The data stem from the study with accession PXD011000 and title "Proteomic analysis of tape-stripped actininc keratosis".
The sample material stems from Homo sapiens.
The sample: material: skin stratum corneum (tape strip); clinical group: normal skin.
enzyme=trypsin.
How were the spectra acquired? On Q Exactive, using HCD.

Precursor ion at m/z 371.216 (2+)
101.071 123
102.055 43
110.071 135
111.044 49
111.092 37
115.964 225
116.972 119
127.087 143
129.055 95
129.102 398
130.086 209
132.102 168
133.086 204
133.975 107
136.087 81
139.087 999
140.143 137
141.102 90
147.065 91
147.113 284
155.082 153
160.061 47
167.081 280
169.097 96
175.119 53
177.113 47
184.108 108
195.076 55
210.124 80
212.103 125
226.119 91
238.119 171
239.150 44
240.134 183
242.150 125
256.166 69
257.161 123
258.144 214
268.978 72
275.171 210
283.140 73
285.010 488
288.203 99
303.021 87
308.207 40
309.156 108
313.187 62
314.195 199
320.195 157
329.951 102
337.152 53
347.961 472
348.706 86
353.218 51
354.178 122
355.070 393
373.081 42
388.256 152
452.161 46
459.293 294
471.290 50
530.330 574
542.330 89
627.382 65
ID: [+57.0215]-GPAAIQK, 80% or none of these, 20%
Neutral mass: 740.417 Da
Peak labels: imm. Q = 101.07 | y1-H2O = 129.10 | y1-NH3 = 130.09 | y1 = 147.11 | a2 = 184.11 | b2 = 212.10 | int(PAA) = 240.13 | int(AAI) = 256.17 | y2-H2O = 257.16 | y2-NH3 = 258.14 | y2 = 275.17 | b3 = 283.14 | int(AIQ) = 313.19 | y6 2+ = 314.20 | int(PAAI) = 353.22 | b4 = 354.18 | y3 = 388.26 | y4 = 459.29 | y5 = 530.33 | y6 = 627.38